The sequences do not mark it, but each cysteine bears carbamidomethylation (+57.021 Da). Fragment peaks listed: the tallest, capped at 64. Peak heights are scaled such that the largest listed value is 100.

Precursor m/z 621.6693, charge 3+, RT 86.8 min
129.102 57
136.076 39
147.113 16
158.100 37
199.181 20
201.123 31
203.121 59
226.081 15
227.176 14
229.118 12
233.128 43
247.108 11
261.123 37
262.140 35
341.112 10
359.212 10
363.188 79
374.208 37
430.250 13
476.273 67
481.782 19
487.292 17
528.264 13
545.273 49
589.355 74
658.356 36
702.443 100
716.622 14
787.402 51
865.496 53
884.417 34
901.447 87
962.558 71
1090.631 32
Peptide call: KMVADLENPYLLITDK
Estimated confidence: very high
Mods: none
Theoretical neutral mass: 1861.9859 Da
Cleavages seen: 13 of 15
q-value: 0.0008
Protein match: Chaperonin GroEL (groEL, Q8CWW6)
Position in protein: 208-223
Neutral mass: 1861.986 Da
Termini: one end was not made by the enzyme
Interpreted peaks: y6 (702.44), b8 (901.45), y3 (363.19), y5 (589.36), y8 (962.56), y4 (476.27), y1-H2O (129.10), y7 (865.50), b7 (787.40), b5 (545.27), internal PY-CO (233.13), imm. Y (136.08), internal PYL (374.21), internal PY (261.12), b6 (658.36), y2 (262.14), b8-NH3 (884.42), internal DL-CO (201.12), internal LL-CO (199.18), y8^2+ (481.78), internal PYLL (487.29), y1 (147.11), internal LL (227.18), b4 (430.25), internal DL (229.12), b3 (359.21)

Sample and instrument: Organism of origin: Streptococcus mutans serotype C. Proteins were cut into peptides with trypsin. Instrument: Q Exactive HF.